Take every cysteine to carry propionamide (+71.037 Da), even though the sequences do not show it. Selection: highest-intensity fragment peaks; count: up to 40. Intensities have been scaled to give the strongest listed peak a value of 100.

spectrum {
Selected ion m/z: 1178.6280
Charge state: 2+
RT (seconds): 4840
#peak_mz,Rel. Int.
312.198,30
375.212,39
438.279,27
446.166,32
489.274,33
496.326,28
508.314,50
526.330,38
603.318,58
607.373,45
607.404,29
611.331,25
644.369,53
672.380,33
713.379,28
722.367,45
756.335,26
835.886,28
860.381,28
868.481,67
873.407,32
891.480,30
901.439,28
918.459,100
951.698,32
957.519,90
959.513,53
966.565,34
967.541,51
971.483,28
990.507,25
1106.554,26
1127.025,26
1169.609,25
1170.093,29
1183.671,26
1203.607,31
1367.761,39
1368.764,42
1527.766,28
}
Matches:
- LLQTM[Oxidation]SDLAPSNLLAQQEVLR, 90%
Elemental formula: C101H174N28O34S
Monoisotopic mass: 2355.2468 Da
Share of listed intensity explained: 32%
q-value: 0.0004
Protein match: Rho family-interacting cell polarization regulator 2 (RIPOR2, Q9Y4F9)
Position in protein: 924-944
Protein's organism: Homo sapiens
Neutral mass: 2355.241 Da
Order taken from the database: L1-M5, S6-L8, P10-S11, N12-Q16, Q17-R21
Annotation: 438.28 (b4-H2O), 603.32 (b5), 644.37 (y5), 868.48 (y16-H2O^2+), 901.44 (b8-NH3), 918.46 (b8), 971.48 (b9-H2O), 1169.61 (precursor-H2O^2+), 1183.67 (y10), 1367.76 (y12), 1368.76 (y12 isotope)

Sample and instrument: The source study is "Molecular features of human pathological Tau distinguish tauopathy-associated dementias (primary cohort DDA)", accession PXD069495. The sample was taken from Homo sapiens. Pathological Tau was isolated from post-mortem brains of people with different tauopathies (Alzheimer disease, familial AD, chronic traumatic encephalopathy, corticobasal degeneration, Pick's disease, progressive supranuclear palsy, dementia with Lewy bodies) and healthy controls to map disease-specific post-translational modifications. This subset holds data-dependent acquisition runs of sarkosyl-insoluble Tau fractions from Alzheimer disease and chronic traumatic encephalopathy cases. Cleaved with trypsin. The spectra were recorded on timsTOF Pro.